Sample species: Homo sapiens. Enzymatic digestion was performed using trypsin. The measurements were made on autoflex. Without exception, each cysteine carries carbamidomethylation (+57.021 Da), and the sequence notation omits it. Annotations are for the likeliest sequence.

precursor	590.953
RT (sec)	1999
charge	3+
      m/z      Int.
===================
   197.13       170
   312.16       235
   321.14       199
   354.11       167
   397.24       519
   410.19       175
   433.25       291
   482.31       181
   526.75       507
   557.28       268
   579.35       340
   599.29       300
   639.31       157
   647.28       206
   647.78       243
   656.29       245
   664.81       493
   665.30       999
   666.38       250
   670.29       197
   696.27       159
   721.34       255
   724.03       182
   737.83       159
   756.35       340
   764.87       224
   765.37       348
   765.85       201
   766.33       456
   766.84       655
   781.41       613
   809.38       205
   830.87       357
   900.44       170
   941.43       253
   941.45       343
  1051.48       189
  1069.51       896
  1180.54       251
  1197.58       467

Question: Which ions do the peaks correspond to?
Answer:
ion	m/z
y4	482.31
y5 +P	579.35
y6 +S	666.38
y7 +D	781.41
y8 +C	941.45
y9 +Q	1069.51
y10 +Q	1197.58
y10++	599.29
y11++ +M	664.81
y12++ +I	721.34
y13++ +S	764.87
y9-H2O	1051.48
y9-NH3++	526.75
y10-NH3	1180.54
y11-NH3++	656.29
y13-NH3++	756.35
b3-H2O	312.16
y13++ iso1	765.37

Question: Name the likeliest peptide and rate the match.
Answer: EISIMQQCDSPHVVK
Match confidence: secure, 99%